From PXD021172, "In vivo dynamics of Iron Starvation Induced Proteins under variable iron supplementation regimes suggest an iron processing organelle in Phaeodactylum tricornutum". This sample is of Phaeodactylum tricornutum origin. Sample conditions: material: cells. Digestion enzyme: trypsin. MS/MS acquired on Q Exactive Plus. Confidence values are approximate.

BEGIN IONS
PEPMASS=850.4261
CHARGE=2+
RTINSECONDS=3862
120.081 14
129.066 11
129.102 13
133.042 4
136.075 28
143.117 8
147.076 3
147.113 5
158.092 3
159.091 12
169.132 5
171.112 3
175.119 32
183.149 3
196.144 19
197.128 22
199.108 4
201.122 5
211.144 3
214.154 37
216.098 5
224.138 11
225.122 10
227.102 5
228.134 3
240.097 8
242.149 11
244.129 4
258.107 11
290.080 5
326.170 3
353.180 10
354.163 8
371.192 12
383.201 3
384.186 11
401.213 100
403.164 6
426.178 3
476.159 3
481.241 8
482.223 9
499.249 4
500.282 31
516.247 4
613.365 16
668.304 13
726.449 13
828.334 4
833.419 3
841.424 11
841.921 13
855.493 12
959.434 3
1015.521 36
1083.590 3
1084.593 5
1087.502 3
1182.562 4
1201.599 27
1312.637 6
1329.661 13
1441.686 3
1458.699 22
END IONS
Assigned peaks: {"y_1": 175.119, "y_3": 401.213, "y_4": 500.282, "y_5": 613.365, "y_6": 726.449, "y_7": 855.493, "y_8": 1015.521, "y_9": 1201.599, "y_10": 1329.661, "y_11": 1458.699, "b_2": 242.149, "b_3": 371.192, "b_4": 499.249, "y_1-17": 158.092, "y_3-18": 383.201, "y_3-17": 384.186, "y_10-17": 1312.637, "y_11-17": 1441.686, "b_2-18": 224.138, "b_2-17": 225.122, "b_3-18": 353.180, "b_3-17": 354.163, "b_4-18": 481.241, "b_4-17": 482.223, "b_5-17": 668.304, "b_6-17": 828.334, "b_9-18": 1182.562, "a_2": 214.154, "parent-18(2+)": 841.424, "VP-28 internal": 169.132, "VP internal": 197.128, "PE-28 internal": 199.108, "PE internal": 227.102, "EQ-18 internal": 240.097, "EQ internal": 258.107, "C[+57.0215]E internal": 290.080, "VPE internal": 326.170, "C[+57.0215]EL internal": 403.164, "WC[+57.0215]E internal": 476.159, "C[+57.0215]ELL internal": 516.247, "immonium C(cam)": 133.042, "immonium W": 159.091, "parent-18(2+) M+1": 841.921}
Leading candidate: QIEQWC[+57.0215]ELLVPER - secure
Modified residues: carbamidomethylation on C6
Matched intensity: 80%
Organism: Phaeodactylum tricornutum
Stretches of unproven order: Q1-I2, P11-E12